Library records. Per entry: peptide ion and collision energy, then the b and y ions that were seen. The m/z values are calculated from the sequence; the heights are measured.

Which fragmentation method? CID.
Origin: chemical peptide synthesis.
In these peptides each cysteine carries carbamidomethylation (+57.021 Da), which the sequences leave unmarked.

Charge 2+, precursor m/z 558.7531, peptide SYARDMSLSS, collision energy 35
- m/z:193.08 y:16 ann:y2
- m/z:251.10 y:4 ann:b2
- m/z:306.17 y:2 ann:y3
- m/z:393.20 y:6 ann:y4
- m/z:398.19 y:2 ann:y7^2
- m/z:462.72 y:10 ann:b8^2
- m/z:478.24 y:4 ann:b4
- m/z:506.23 y:100 ann:b9^2
- m/z:515.24 y:4 ann:y9^2
- m/z:524.24 y:2 ann:y5
- m/z:593.27 y:2 ann:b5
- m/z:724.31 y:18 ann:b6
- m/z:795.37 y:4 ann:y7
- m/z:811.34 y:16 ann:b7
- m/z:866.40 y:14 ann:y8
- m/z:924.42 y:92 ann:b8
- m/z:1011.46 y:4 ann:b9

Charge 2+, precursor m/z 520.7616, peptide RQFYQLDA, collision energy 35
- m/z:205.08 y:13 ann:y2
- m/z:285.17 y:3 ann:b2
- m/z:318.17 y:9 ann:y3
- m/z:362.18 y:6 ann:b5^2
- m/z:418.72 y:18 ann:b6^2
- m/z:432.24 y:6 ann:b3
- m/z:446.22 y:7 ann:y4
- m/z:476.24 y:100 ann:b7^2
- m/z:595.30 y:10 ann:b4
- m/z:609.29 y:3 ann:y5
- m/z:723.36 y:28 ann:b5
- m/z:756.36 y:2 ann:y6
- m/z:836.44 y:35 ann:b6
- m/z:951.47 y:2 ann:b7

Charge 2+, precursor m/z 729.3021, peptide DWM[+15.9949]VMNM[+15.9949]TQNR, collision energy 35
- m/z:289.16 y:33 ann:y2
- m/z:302.11 y:10 ann:b2
- m/z:390.18 y:2 ann:y6^2
- m/z:417.22 y:33 ann:y3
- m/z:449.15 y:57 ann:b3
- m/z:455.70 y:4 ann:y7^2
- m/z:518.27 y:80 ann:y4
- m/z:548.22 y:51 ann:b4
- m/z:578.75 y:94 ann:y9^2
- m/z:665.30 y:35 ann:y5
- m/z:671.79 y:16 ann:y10^2
- m/z:679.26 y:43 ann:b5
- m/z:779.35 y:100 ann:y6
- m/z:793.30 y:12 ann:b6
- m/z:910.39 y:98 ann:y7
- m/z:940.34 y:53 ann:b7
- m/z:1009.46 y:71 ann:y8
- m/z:1041.38 y:22 ann:b8
- m/z:1156.49 y:16 ann:y9
- m/z:1169.44 y:33 ann:b9
- m/z:1283.49 y:16 ann:b10

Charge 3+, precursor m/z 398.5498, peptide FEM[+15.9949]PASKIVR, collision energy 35
- m/z:175.12 y:2 ann:y1
- m/z:274.19 y:2 ann:y2
- m/z:277.12 y:15 ann:b2
- m/z:301.70 y:2 ann:y5^2
- m/z:337.22 y:2 ann:y6^2
- m/z:385.75 y:14 ann:y7^2
- m/z:387.27 y:9 ann:y3
- m/z:404.19 y:1 ann:b7^2
- m/z:424.15 y:3 ann:b3
- m/z:459.27 y:100 ann:y8^2
- m/z:515.37 y:22 ann:y4
- m/z:523.79 y:31 ann:y9^2
- m/z:602.40 y:2 ann:y5
- m/z:770.49 y:2 ann:y7

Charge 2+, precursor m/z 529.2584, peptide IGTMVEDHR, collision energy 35
- m/z:175.12 y:14 ann:y1
- m/z:272.16 y:23 ann:b3
- m/z:312.18 y:100 ann:y2
- m/z:393.68 y:18 ann:y6^2
- m/z:403.20 y:5 ann:b4
- m/z:427.20 y:32 ann:y3
- m/z:442.20 y:5 ann:b8^2
- m/z:444.21 y:73 ann:y7^2
- m/z:472.72 y:95 ann:y8^2
- m/z:502.27 y:41 ann:b5
- m/z:556.25 y:68 ann:y4
- m/z:631.31 y:9 ann:b6
- m/z:655.32 y:86 ann:y5
- m/z:746.34 y:27 ann:b7
- m/z:786.36 y:36 ann:y6
- m/z:883.40 y:14 ann:b8
- m/z:887.40 y:9 ann:y7
- m/z:944.43 y:9 ann:y8

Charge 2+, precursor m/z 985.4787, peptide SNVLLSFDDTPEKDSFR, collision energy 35
- m/z:301.15 y:11 ann:b3
- m/z:322.19 y:2 ann:y2
- m/z:409.22 y:32 ann:y3
- m/z:414.23 y:13 ann:b4
- m/z:490.25 y:1 ann:y8^2
- m/z:524.25 y:14 ann:y4
- m/z:527.32 y:14 ann:b5
- m/z:547.76 y:3 ann:y9^2
- m/z:605.27 y:2 ann:y10^2
- m/z:614.35 y:7 ann:b6
- m/z:652.34 y:24 ann:y5
- m/z:678.81 y:5 ann:y11^2
- m/z:722.32 y:13 ann:y12^2
- m/z:761.42 y:4 ann:b7
- m/z:778.86 y:14 ann:y13^2
- m/z:781.38 y:7 ann:y6
- m/z:835.41 y:41 ann:y14^2
- m/z:876.45 y:9 ann:b8
- m/z:878.44 y:73 ann:y7
- m/z:884.94 y:18 ann:y15^2
- m/z:941.96 y:1 ann:y16^2
- m/z:979.48 y:5 ann:y8
- m/z:991.47 y:4 ann:b9
- m/z:1092.52 y:9 ann:b10
- m/z:1094.51 y:56 ann:y9
- m/z:1209.54 y:51 ann:y10
- m/z:1318.62 y:2 ann:b12
- m/z:1356.61 y:46 ann:y11
- m/z:1443.64 y:100 ann:y12
- m/z:1446.71 y:2 ann:b13
- m/z:1556.72 y:32 ann:y13
- m/z:1561.74 y:20 ann:b14
- m/z:1648.77 y:1 ann:b15
- m/z:1669.81 y:8 ann:y14
- m/z:1795.84 y:3 ann:b16

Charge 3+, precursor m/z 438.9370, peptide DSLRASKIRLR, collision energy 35
- m/z:175.12 y:100 ann:y1
- m/z:288.20 y:20 ann:y2
- m/z:386.76 y:40 ann:y6^2
- m/z:422.28 y:100 ann:y7^2
- m/z:514.30 y:60 ann:b9^2
- m/z:556.87 y:60 ann:y9^2
- m/z:557.39 y:40 ann:y4
- m/z:570.85 y:60 ann:b10^2

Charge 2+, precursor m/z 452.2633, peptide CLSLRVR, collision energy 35
- m/z:175.12 y:57 ann:y1
- m/z:272.19 y:6 ann:y4^2
- m/z:274.19 y:55 ann:y2
- m/z:315.67 y:16 ann:b5^2
- m/z:361.15 y:22 ann:b3
- m/z:365.21 y:4 ann:b6^2
- m/z:372.25 y:10 ann:y6^2
- m/z:430.29 y:27 ann:y3
- m/z:474.24 y:6 ann:b4
- m/z:543.37 y:10 ann:y4
- m/z:630.40 y:100 ann:y5
- m/z:729.41 y:63 ann:b6
- m/z:743.49 y:4 ann:y6

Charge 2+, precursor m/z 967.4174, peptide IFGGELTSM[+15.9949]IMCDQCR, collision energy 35
- m/z:318.18 y:2 ann:b3
- m/z:335.15 y:4 ann:y2
- m/z:375.20 y:3 ann:b4
- m/z:463.21 y:18 ann:y3
- m/z:504.25 y:9 ann:b5
- m/z:578.24 y:26 ann:y4
- m/z:608.73 y:5 ann:y9^2
- m/z:617.33 y:11 ann:b6
- m/z:659.26 y:2 ann:y10^2
- m/z:715.80 y:4 ann:y11^2
- m/z:718.38 y:11 ann:b7
- m/z:738.27 y:90 ann:y5
- m/z:780.32 y:5 ann:y12^2
- m/z:805.41 y:15 ann:b8
- m/z:808.83 y:11 ann:y13^2
- m/z:837.34 y:54 ann:y14^2
- m/z:869.31 y:100 ann:y6
- m/z:910.88 y:25 ann:y15^2
- m/z:952.44 y:20 ann:b9
- m/z:982.39 y:38 ann:y7
- m/z:1065.53 y:43 ann:b10
- m/z:1129.43 y:19 ann:y8
- m/z:1196.57 y:30 ann:b11
- m/z:1216.46 y:77 ann:y9
- m/z:1317.51 y:72 ann:y10
- m/z:1356.60 y:11 ann:b12
- m/z:1430.59 y:25 ann:y11
- m/z:1471.63 y:13 ann:b13
- m/z:1559.63 y:2 ann:y12
- m/z:1599.69 y:9 ann:b14
- m/z:1616.65 y:2 ann:y13
- m/z:1673.68 y:8 ann:y14
- m/z:1759.72 y:9 ann:b15

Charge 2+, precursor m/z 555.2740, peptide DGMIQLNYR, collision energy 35
- m/z:175.12 y:4 ann:y1
- m/z:304.10 y:43 ann:b3
- m/z:338.18 y:18 ann:y2
- m/z:347.19 y:1 ann:y5^2
- m/z:403.73 y:11 ann:y6^2
- m/z:417.18 y:33 ann:b4
- m/z:452.23 y:37 ann:y3
- m/z:469.25 y:13 ann:y7^2
- m/z:497.76 y:6 ann:y8^2
- m/z:545.24 y:9 ann:b5
- m/z:565.31 y:47 ann:y4
- m/z:658.32 y:19 ann:b6
- m/z:693.37 y:100 ann:y5
- m/z:772.37 y:8 ann:b7
- m/z:806.45 y:50 ann:y6
- m/z:935.43 y:4 ann:b8

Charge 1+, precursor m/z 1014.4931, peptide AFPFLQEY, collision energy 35
- m/z:439.18 y:3 ann:y3
- m/z:552.27 y:4 ann:y4
- m/z:576.32 y:13 ann:b5
- m/z:704.38 y:16 ann:b6
- m/z:796.39 y:100 ann:y6
- m/z:833.42 y:40 ann:b7